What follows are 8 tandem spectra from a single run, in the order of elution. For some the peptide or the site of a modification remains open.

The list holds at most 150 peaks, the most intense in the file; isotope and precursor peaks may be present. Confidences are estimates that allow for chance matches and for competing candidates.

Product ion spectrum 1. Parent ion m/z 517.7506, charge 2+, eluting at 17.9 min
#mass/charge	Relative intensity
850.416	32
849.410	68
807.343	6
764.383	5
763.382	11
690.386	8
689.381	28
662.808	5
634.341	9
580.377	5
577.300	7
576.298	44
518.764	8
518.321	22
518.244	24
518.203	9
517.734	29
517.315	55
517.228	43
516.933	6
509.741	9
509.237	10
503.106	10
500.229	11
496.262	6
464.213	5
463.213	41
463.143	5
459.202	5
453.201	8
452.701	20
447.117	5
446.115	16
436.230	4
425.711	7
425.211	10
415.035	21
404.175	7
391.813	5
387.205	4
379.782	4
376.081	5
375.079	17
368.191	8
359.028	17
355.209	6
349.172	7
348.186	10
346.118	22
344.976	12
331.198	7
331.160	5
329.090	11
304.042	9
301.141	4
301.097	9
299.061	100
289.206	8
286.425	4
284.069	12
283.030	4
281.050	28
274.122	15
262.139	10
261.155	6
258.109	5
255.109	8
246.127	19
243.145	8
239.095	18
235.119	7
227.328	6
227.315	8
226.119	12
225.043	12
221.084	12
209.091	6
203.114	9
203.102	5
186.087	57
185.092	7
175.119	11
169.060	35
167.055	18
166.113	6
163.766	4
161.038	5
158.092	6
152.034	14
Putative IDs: {"GQC[+57.0215]IIN[+0.9840]SNK": "75%", "GQC[+57.0215]IINSN[+0.9840]K": "20%"}
Same sequence; the site is what is uncertain.
Fragment ions, assuming the first: 158.092 -> a2 | 169.060 -> b2-NH3 | 186.087 -> b2 | 243.145 -> y2-H2O | 261.155 -> y2 | 329.090 -> b3-NH3 | 331.160 -> y3-NH3 | 346.118 -> b3 | 348.186 -> y3 | 387.205 -> internal C[+57.0215]II | 425.211 -> y7++ | 425.711 -> y7++ 13C | 459.202 -> b4 | 463.213 -> y4 | 464.213 -> y4 13C | 509.237 -> precursor-NH3++ | 509.741 -> precursor-NH3++ 13C | 576.298 -> y5 | 577.300 -> y5 13C | 689.381 -> y6 | 690.386 -> y6 13C | 849.410 -> y7 | 850.416 -> y7 13C

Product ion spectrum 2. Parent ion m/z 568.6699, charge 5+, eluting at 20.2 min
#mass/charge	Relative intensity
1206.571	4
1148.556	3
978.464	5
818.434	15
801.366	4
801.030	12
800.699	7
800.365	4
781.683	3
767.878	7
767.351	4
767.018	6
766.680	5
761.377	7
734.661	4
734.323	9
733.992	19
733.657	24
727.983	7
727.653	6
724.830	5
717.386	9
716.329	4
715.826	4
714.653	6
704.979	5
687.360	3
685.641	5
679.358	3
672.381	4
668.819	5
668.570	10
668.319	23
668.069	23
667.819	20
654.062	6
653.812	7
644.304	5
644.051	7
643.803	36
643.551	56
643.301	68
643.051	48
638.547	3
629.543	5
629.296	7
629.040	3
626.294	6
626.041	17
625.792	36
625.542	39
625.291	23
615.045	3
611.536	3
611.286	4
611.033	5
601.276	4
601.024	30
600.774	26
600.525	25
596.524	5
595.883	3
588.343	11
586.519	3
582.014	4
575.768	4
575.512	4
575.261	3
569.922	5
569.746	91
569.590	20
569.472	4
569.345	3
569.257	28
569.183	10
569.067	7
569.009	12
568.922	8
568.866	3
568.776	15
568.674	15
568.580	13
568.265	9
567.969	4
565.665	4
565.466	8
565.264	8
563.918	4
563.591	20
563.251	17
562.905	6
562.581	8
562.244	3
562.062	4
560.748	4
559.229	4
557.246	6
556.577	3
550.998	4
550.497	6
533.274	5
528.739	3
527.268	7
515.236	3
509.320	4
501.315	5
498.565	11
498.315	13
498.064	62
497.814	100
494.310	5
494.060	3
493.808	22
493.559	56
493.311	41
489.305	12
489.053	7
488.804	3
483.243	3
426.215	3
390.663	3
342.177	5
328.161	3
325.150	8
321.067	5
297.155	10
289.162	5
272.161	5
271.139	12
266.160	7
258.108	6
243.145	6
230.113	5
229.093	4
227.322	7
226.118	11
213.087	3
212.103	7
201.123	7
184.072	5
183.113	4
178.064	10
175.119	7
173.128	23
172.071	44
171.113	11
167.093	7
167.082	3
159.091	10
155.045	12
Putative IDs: {"GNVAVTVSGH[+57.0215]TC[+57.0215]QHWSAQTPHTHNR": "45%", "GNVAVTVSGHTC[+57.0215]QH[+57.0215]WSAQTPHTHNR": "25%", "something unlisted": "30%"}
Same sequence; the site is what is uncertain.
Fragment ions, assuming the first: 155.045 -> b2-NH3 | 159.091 -> immonium W | 172.071 -> b2 | 175.119 -> y1 | 243.145 -> a3 | 271.139 -> b3 | 289.162 -> y2 | 325.150 -> b4-NH3 | 342.177 -> b4 | 426.215 -> y3 | 527.268 -> y4 | 565.264 -> precursor-NH3^5 | 565.466 -> precursor-NH3^5 13C | 565.665 -> precursor-NH3^5 13C2 | 667.819 -> y11++ | 668.319 -> y11++ 13C | 668.819 -> y11++ 13C2 | 685.641 -> y16+++ | 733.657 -> y18+++ | 733.992 -> y18+++ 13C | 734.323 -> y18+++ 13C2 | 734.661 -> y18+++ 13C3 | 761.377 -> y6 | 766.680 -> y19+++ | 767.018 -> y19+++ 13C | 767.351 -> y19+++ 13C2 | 1148.556 -> y10

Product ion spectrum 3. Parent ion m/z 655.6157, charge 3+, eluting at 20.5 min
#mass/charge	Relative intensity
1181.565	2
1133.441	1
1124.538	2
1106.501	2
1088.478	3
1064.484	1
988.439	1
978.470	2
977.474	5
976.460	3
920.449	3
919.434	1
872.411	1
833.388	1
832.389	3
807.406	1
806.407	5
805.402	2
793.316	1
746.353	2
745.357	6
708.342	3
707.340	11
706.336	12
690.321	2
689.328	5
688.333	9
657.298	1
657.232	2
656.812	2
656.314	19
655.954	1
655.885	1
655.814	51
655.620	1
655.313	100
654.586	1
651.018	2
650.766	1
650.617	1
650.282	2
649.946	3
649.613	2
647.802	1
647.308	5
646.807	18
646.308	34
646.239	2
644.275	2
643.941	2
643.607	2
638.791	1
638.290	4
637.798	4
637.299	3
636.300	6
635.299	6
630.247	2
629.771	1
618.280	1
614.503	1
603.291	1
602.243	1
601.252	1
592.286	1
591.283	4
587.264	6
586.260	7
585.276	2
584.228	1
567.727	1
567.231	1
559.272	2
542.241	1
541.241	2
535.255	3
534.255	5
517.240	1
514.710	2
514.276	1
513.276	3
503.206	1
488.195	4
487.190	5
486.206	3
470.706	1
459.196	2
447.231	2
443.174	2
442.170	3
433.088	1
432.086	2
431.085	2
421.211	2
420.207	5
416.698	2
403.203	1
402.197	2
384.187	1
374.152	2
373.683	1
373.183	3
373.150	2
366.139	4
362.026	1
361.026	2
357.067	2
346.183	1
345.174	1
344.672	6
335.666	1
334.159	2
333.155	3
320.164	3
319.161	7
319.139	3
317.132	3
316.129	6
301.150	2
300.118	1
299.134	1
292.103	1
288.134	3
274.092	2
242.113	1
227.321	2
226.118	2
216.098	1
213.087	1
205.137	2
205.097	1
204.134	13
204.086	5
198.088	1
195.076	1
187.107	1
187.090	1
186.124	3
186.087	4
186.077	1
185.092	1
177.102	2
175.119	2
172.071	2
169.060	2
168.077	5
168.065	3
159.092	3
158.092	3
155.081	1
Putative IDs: {"N[+0.9840]PSSAGSWNSGSSGPGSTGNR": "98%"}
Modified residues: deamidation on N1
Matched intensity: 12%
Fragment ions: 158.092 -> y1-NH3 | 159.092 -> immonium W | 175.119 -> y1 | 185.092 -> a2 | 195.076 -> b2-H2O | 198.088 -> internal SAG-H2O | 213.087 -> b2 | 216.098 -> internal SAG | 242.113 -> internal SGP | 299.134 -> internal SGPG | 300.118 -> b3 | 335.666 -> y7-H2O++ | 344.672 -> y7++ | 345.174 -> y7++ 13C | 346.183 -> y3 | 373.183 -> y8++ | 373.683 -> y8++ 13C | 416.698 -> y9++ | 447.231 -> y4 | 517.240 -> y5-NH3 | 584.228 -> b7-H2O | 591.283 -> y6 | 592.286 -> y6 13C | 602.243 -> b7 | 649.613 -> precursor-H2O+++ | 649.946 -> precursor-H2O+++ 13C | 650.282 -> precursor-H2O+++ 13C2 | 650.617 -> precursor-H2O+++ 13C3 | 688.333 -> y7 | 745.357 -> y8 | 832.389 -> y9 | 833.388 -> y9 13C | 1133.441 -> b12

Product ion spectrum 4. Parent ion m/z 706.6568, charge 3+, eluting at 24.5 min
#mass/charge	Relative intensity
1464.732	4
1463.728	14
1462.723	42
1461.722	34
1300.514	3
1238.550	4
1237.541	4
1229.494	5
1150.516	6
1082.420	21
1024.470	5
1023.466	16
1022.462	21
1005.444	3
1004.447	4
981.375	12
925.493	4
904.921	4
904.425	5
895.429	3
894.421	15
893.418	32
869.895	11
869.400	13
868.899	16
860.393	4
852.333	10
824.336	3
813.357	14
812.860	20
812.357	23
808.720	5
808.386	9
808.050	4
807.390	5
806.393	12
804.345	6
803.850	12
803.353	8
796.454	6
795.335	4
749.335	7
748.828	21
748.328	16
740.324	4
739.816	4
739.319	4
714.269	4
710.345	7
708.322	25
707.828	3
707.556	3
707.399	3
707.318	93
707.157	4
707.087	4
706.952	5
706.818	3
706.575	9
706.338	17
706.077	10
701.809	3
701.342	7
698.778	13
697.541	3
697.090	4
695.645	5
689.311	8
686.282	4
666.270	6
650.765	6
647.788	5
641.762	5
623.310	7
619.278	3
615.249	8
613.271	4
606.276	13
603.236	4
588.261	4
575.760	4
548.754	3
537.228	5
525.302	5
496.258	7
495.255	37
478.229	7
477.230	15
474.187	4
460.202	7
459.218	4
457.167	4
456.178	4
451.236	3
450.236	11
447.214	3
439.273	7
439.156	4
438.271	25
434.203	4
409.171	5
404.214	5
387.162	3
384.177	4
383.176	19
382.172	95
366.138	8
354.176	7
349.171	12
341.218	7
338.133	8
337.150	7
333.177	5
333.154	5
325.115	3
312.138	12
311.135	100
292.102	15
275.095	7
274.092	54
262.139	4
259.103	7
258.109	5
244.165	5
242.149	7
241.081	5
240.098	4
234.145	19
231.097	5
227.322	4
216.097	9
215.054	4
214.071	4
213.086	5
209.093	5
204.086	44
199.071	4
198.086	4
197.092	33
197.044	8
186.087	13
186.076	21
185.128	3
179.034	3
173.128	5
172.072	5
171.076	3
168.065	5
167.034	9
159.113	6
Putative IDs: {"VD[-18.0106]NALQSGNSQESVTEQDSK": "90%"}
Modified residues: dehydration on D2
Matched intensity: 50%
Fragment ions: 172.072 -> internal GN | 185.128 -> internal AL | 186.087 -> internal NA | 197.092 -> b2 | 198.086 -> internal QS-H2O | 213.086 -> internal TE-H2O | 216.097 -> internal QS | 231.097 -> internal TE | 234.145 -> y2 | 240.098 -> internal QE-H2O | 242.149 -> internal LQ | 258.109 -> internal QE | 259.103 -> internal SGN | 311.135 -> b3 | 312.138 -> b3 13C | 349.171 -> y3 | 354.176 -> a4 | 382.172 -> b4 | 383.176 -> b4 13C | 384.177 -> b4 13C2 | 387.162 -> internal QSGN | 447.214 -> y8++ | 459.218 -> y4-H2O | 460.202 -> y4-NH3 | 477.230 -> y4 | 478.229 -> y4 13C | 495.255 -> b5 | 496.258 -> b5 13C | 575.760 -> y10++ | 588.261 -> y5-H2O | 606.276 -> y5 | 619.278 -> y11++ | 623.310 -> b6 | 689.311 -> y6-H2O | 710.345 -> b7 | 739.319 -> y14-H2O++ | 739.816 -> y14-NH3++ | 740.324 -> y14-NH3++ 13C | 748.328 -> y14++ | 748.828 -> y14++ 13C | 749.335 -> y14++ 13C2 | 803.353 -> y15-H2O++ | 803.850 -> y15-NH3++ | 804.345 -> y15-NH3++ 13C | 806.393 -> y7 | 807.390 -> y7 13C | 812.357 -> y15++ | 812.860 -> y15++ 13C | 813.357 -> y15++ 13C2 | 860.393 -> y16-NH3++ | 868.899 -> y16++ | 869.400 -> y16++ 13C | 869.895 -> y16++ 13C2 | 893.418 -> y8 | 894.421 -> y8 13C | 895.429 -> y8 13C2 | 904.425 -> y17++ | 904.921 -> y17++ 13C | 1004.447 -> y9-H2O | 1005.444 -> y9-H2O 13C | 1022.462 -> y9 | 1023.466 -> y9 13C | 1024.470 -> y9 13C2 | 1150.516 -> y10

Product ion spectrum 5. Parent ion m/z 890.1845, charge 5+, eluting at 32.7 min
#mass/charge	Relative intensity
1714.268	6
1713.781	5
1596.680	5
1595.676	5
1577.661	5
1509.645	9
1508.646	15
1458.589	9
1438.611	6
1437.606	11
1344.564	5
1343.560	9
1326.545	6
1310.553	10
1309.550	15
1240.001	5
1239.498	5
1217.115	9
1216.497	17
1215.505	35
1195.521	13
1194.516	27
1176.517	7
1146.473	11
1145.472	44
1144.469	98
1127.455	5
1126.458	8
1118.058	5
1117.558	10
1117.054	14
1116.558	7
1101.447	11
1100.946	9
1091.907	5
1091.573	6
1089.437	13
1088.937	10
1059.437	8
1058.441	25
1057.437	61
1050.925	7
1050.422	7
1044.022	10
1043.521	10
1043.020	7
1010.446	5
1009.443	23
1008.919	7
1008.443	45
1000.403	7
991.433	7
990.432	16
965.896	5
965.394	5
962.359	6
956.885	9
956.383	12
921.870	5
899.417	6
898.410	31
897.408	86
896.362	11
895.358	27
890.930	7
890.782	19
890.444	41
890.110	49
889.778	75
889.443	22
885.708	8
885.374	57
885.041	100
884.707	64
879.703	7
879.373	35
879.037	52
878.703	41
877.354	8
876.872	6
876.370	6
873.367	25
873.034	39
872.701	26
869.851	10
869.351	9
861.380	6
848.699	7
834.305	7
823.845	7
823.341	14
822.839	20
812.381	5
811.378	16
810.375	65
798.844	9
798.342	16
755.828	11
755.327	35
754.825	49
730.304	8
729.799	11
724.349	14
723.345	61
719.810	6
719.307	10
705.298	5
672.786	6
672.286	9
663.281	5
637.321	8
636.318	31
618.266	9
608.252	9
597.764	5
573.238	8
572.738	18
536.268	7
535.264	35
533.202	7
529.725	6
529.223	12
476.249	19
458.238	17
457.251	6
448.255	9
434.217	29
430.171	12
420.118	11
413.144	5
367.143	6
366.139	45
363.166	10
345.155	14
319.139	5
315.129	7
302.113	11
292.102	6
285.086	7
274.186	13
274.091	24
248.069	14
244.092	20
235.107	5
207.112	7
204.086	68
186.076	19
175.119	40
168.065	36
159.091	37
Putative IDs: {"FGGTIC[+57.0215]SGDIWDQASC[+57.0215]SSSTTC[+57.0215]VRQAQC[+57.0215]GQDFQC[+57.0215]KETGR via the M+1 peak": "85%", "something unlisted": "15%"}
Modified residues: carbamidomethylation on C6, carbamidomethylation on C16, carbamidomethylation on C22, carbamidomethylation on C28 and carbamidomethylation on C34
Matched intensity: 18%
Fragment ions: 159.091 -> immonium W | 175.119 -> y1 | 315.129 -> internal DQA | 345.155 -> b4-H2O | 363.166 -> b4 | 420.118 -> internal C[+57.0215]SGD | 430.171 -> internal WDQ | 448.255 -> a5 | 458.238 -> b5-H2O | 476.249 -> b5 | 618.266 -> b6-H2O | 705.298 -> b7-H2O | 798.342 -> y13-H2O++ | 798.844 -> y13-H2O++ 13C | 861.380 -> y7-NH3 | 877.354 -> b9-H2O | 895.358 -> b9 | 896.362 -> b9 13C | 990.432 -> b10-H2O | 991.433 -> b10-H2O 13C | 1008.443 -> b10 | 1009.443 -> b10 13C | 1010.446 -> b10 13C2 | 1176.517 -> b11-H2O | 1194.516 -> b11 | 1195.521 -> b11 13C | 1309.550 -> b12 | 1310.553 -> b12 13C | 1437.606 -> b13 | 1438.611 -> b13 13C | 1508.646 -> b14 | 1509.645 -> b14 13C | 1577.661 -> b15-H2O | 1595.676 -> b15 | 1596.680 -> b15 13C

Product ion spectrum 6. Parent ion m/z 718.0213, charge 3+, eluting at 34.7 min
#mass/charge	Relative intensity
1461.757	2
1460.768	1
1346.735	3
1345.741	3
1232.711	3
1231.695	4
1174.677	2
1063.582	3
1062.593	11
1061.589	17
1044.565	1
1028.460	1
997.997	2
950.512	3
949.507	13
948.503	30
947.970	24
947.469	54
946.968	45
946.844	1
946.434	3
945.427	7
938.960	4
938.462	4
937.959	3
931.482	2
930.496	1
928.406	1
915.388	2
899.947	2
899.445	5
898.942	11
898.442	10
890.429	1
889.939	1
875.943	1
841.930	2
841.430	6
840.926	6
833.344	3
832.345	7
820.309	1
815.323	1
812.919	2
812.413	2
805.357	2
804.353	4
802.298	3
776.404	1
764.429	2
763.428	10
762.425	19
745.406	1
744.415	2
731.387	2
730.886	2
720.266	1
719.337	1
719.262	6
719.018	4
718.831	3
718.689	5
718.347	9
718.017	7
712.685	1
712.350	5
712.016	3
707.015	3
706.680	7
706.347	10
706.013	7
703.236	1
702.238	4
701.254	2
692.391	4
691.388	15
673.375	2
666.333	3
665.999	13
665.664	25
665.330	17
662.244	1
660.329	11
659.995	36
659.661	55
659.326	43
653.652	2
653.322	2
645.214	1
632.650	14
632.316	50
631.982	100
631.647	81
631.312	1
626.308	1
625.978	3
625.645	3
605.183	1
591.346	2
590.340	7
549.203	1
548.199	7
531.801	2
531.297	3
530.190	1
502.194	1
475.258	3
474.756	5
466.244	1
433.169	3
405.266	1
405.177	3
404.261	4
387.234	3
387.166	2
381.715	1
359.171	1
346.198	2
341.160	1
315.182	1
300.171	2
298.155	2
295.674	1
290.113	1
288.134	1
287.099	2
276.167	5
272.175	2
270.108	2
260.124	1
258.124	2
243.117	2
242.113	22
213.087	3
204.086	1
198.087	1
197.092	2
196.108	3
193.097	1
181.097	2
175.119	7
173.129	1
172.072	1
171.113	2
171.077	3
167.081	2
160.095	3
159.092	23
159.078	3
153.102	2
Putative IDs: {"ASTPN[+0.9840]GYDNGIIWATWKTR": "99%"}
Modified residues: deamidation on N5
Matched intensity: 73%
Fragment ions: 159.078 -> b2 | 159.092 -> immonium W | 160.095 -> immonium W 13C | 171.113 -> internal GI | 172.072 -> internal NG | 175.119 -> y1 | 213.087 -> internal PN[+0.9840] | 242.113 -> b3-H2O | 243.117 -> b3-H2O 13C | 258.124 -> internal WA | 260.124 -> b3 | 270.108 -> internal PN[+0.9840]G | 272.175 -> internal IW-CO | 276.167 -> y2 | 287.099 -> internal DNG | 288.134 -> internal TW | 295.674 -> y4++ | 300.171 -> internal IW | 315.182 -> internal WK | 341.160 -> internal WAT-H2O | 346.198 -> y5++ | 359.171 -> internal WAT | 381.715 -> y6++ | 387.234 -> y3-NH3 | 404.261 -> y3 | 405.266 -> y3 13C | 433.169 -> internal PN[+0.9840]GY | 466.244 -> y7-NH3++ | 474.756 -> y7++ | 475.258 -> y7++ 13C | 531.297 -> y8++ | 531.801 -> y8++ 13C | 548.199 -> internal PN[+0.9840]GYD | 549.203 -> internal PN[+0.9840]GYD 13C | 590.340 -> y4 | 591.346 -> y4 13C | 631.647 -> y16+++ | 631.982 -> y16+++ 13C | 632.316 -> y16+++ 13C2 | 632.650 -> y16+++ 13C3 | 662.244 -> internal PN[+0.9840]GYDN | 665.330 -> y17+++ | 665.664 -> y17+++ 13C | 665.999 -> y17+++ 13C2 | 666.333 -> y17+++ 13C3 | 673.375 -> y11++ | 691.388 -> y5 | 692.391 -> y5 13C | 712.016 -> precursor-H2O+++ | 712.350 -> precursor-NH3+++ | 712.685 -> precursor-NH3+++ 13C | 718.017 -> precursor+++ | 718.347 -> precursor+++ 13C | 730.886 -> y12++ | 731.387 -> y12++ 13C | 744.415 -> y6-H2O | 745.406 -> y6-NH3 | 762.425 -> y6 | 763.428 -> y6 13C | 764.429 -> y6 13C2 | 812.413 -> y13++ | 812.919 -> y13++ 13C | 840.926 -> y14++ | 841.430 -> y14++ 13C | 841.930 -> y14++ 13C2 | 898.442 -> y15++ | 898.942 -> y15++ 13C | 899.445 -> y15++ 13C2 | 899.947 -> y15++ 13C3 | 930.496 -> y7-H2O | 931.482 -> y7-NH3 | 937.959 -> y16-H2O++ | 938.462 -> y16-NH3++ | 938.960 -> y16-NH3++ 13C | 946.968 -> y16++ | 947.469 -> y16++ 13C | 947.970 -> y16++ 13C2 | 948.503 -> y7 | 949.507 -> y7 13C | 950.512 -> y7 13C2 | 1044.565 -> y8-NH3 | 1061.589 -> y8 | 1062.593 -> y8 13C | 1174.677 -> y9 | 1231.695 -> y10 | 1345.741 -> y11 | 1346.735 -> y11 13C | 1460.768 -> y12

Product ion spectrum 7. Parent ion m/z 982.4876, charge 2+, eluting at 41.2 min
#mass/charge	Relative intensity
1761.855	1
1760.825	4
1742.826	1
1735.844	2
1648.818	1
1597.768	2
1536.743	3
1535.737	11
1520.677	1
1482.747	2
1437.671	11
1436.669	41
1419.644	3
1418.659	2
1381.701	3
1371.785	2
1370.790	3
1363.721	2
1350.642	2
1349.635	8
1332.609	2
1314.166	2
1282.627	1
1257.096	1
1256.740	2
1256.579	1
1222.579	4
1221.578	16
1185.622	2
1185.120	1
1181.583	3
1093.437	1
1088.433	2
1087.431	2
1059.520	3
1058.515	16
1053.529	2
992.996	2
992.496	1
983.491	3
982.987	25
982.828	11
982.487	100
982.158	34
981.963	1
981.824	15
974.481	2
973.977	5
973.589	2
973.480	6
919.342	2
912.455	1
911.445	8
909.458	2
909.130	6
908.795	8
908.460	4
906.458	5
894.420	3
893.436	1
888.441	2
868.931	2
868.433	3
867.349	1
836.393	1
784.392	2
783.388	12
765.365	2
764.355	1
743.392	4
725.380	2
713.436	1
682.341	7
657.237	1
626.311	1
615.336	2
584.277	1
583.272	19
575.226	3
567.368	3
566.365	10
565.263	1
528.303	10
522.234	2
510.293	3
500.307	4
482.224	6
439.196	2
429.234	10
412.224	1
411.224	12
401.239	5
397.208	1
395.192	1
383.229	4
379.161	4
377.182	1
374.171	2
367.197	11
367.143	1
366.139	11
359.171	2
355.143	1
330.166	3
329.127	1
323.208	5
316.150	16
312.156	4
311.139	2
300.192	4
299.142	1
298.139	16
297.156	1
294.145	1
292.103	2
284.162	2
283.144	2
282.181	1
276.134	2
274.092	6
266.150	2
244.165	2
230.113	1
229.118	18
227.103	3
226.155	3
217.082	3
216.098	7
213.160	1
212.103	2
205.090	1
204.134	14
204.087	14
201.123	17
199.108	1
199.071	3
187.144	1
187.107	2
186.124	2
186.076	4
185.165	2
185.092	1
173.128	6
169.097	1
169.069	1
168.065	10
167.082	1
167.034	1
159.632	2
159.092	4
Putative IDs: {"VESLVSQYFQTVTDYGK": "99%"}
Modified residues: none
Matched intensity: 70%
Fragment ions: 185.165 -> internal LV-CO | 186.124 -> y2-H2O | 187.107 -> y2-NH3 | 199.071 -> internal ES-H2O | 201.123 -> a2 | 204.134 -> y2 | 212.103 -> internal QT-H2O | 213.160 -> internal LV | 216.098 -> internal SQ | 217.082 -> internal ES | 229.118 -> b2 | 230.113 -> internal QT | 276.134 -> internal FQ | 282.181 -> internal SLV-H2O | 283.144 -> internal YF-CO | 298.139 -> b3-H2O | 299.142 -> b3-H2O 13C | 300.192 -> internal SLV | 311.139 -> internal YF | 312.156 -> internal ESL-H2O | 316.150 -> b3 | 330.166 -> internal ESL | 359.171 -> internal FQT-H2O | 367.197 -> y3 | 377.182 -> internal FQT | 379.161 -> internal SQY | 401.239 -> a4 | 411.224 -> b4-H2O | 412.224 -> b4-H2O 13C | 429.234 -> b4 | 439.196 -> internal QYF | 482.224 -> y4 | 500.307 -> a5 | 510.293 -> b5-H2O | 528.303 -> b5 | 565.263 -> y5-H2O | 583.272 -> y5 | 584.277 -> y5 13C | 615.336 -> b6 | 682.341 -> y6 | 725.380 -> b7-H2O | 743.392 -> b7 | 783.388 -> y7 | 784.392 -> y7 13C | 868.433 -> y15++ | 868.931 -> y15++ 13C | 888.441 -> b8-H2O | 893.436 -> y8-H2O | 894.420 -> y8-NH3 | 906.458 -> b8 | 911.445 -> y8 | 912.455 -> y8 13C | 973.480 -> precursor-H2O++ | 973.977 -> precursor-H2O++ 13C | 974.481 -> precursor-H2O++ 13C2 | 982.487 -> precursor++ | 982.987 -> precursor++ 13C | 983.491 -> precursor++ 13C2 | 1053.529 -> b9 | 1058.515 -> y9 | 1059.520 -> y9 13C | 1181.583 -> b10 | 1221.578 -> y10 | 1222.579 -> y10 13C | 1282.627 -> b11 | 1332.609 -> y11-NH3 | 1349.635 -> y11 | 1350.642 -> y11 13C | 1381.701 -> b12 | 1418.659 -> y12-H2O | 1419.644 -> y12-NH3 | 1436.669 -> y12 | 1437.671 -> y12 13C | 1482.747 -> b13 | 1535.737 -> y13 | 1536.743 -> y13 13C | 1597.768 -> b14 | 1648.818 -> y14 | 1735.844 -> y15 | 1742.826 -> b15-H2O | 1760.825 -> b15

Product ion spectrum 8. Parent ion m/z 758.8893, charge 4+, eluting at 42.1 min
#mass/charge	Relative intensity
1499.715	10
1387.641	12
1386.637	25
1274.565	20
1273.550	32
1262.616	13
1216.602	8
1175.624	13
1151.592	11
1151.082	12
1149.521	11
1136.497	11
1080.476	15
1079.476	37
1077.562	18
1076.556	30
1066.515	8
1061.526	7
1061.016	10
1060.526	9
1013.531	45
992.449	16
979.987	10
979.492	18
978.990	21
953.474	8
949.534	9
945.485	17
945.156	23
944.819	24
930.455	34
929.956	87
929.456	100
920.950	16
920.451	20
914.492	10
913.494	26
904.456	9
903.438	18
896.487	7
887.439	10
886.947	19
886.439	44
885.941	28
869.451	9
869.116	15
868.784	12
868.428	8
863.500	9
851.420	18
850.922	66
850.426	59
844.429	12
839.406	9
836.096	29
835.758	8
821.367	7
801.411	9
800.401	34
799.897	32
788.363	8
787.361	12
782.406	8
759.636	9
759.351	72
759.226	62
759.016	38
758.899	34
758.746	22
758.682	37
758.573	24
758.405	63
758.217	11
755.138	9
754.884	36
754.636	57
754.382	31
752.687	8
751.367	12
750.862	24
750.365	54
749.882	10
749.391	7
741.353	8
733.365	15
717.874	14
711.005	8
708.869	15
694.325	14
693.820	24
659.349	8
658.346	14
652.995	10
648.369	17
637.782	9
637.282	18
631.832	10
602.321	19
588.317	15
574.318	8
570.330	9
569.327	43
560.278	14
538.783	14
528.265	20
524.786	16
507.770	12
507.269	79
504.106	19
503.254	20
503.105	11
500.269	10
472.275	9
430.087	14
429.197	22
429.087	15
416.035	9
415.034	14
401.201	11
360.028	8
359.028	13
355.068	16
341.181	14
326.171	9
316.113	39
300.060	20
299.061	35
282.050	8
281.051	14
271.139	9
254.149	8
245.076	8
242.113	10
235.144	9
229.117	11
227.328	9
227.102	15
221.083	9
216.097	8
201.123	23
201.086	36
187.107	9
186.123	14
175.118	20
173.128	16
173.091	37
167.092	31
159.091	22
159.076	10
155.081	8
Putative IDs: {"AEDLVGKSLYVSATVILH[+57.0215]SGSDMVQAER": "75%", "something unlisted": "25%"}
Fragment ions: 159.076 -> internal SA | 173.091 -> a2 | 173.128 -> internal SL-CO | 175.118 -> y1 | 186.123 -> internal GK | 187.107 -> internal VS | 201.086 -> b2 | 201.123 -> internal SL | 229.117 -> internal DL | 245.076 -> internal ED | 316.113 -> b3 | 401.201 -> a4 | 429.197 -> b4 | 500.269 -> a5 | 503.254 -> y4 | 528.265 -> b5 | 538.783 -> b10++ | 588.317 -> b11++ | 602.321 -> y5 | 631.832 -> b12++ | 637.282 -> y11++ | 637.782 -> y11++ 13C | 652.995 -> y18+++ | 658.346 -> b13-H2O++ | 693.820 -> y12++ | 694.325 -> y12++ 13C | 708.869 -> b14-H2O++ | 717.874 -> b14++ | 733.365 -> y6 | 741.353 -> y13-H2O++ | 750.365 -> y13++ | 750.862 -> y13++ 13C | 751.367 -> y13++ 13C2 | 754.382 -> precursor-H2O++++ | 754.636 -> precursor-NH3++++ | 754.884 -> precursor-NH3++++ 13C | 755.138 -> precursor-NH3++++ 13C2 | 782.406 -> b8-H2O | 799.897 -> y14++ | 800.401 -> y14++ 13C | 835.758 -> y23+++ | 850.426 -> y15++ | 850.922 -> y15++ 13C | 851.420 -> y15++ 13C2 | 868.784 -> y24+++ | 869.116 -> y24+++ 13C | 869.451 -> y24+++ 13C2 | 885.941 -> y16++ | 886.439 -> y16++ 13C | 886.947 -> y16++ 13C2 | 913.494 -> b9 | 914.492 -> b9 13C | 920.451 -> y17-H2O++ | 920.950 -> y17-H2O++ 13C | 929.456 -> y17++ | 929.956 -> y17++ 13C | 930.455 -> y17++ 13C2 | 944.819 -> y26+++ | 945.156 -> y26+++ 13C | 945.485 -> y26+++ 13C2 | 953.474 -> b27+++ | 978.990 -> y18++ | 979.492 -> y18++ 13C | 979.987 -> y18++ 13C2 | 992.449 -> y9 | 1060.526 -> y19++ | 1076.556 -> b10 | 1077.562 -> b10 13C | 1079.476 -> y10 | 1080.476 -> y10 13C | 1175.624 -> b11 | 1273.550 -> y11 | 1386.637 -> y12 | 1387.641 -> y12 13C | 1499.715 -> y13

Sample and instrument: enzyme=trypsin. Fragmentation type: HCD.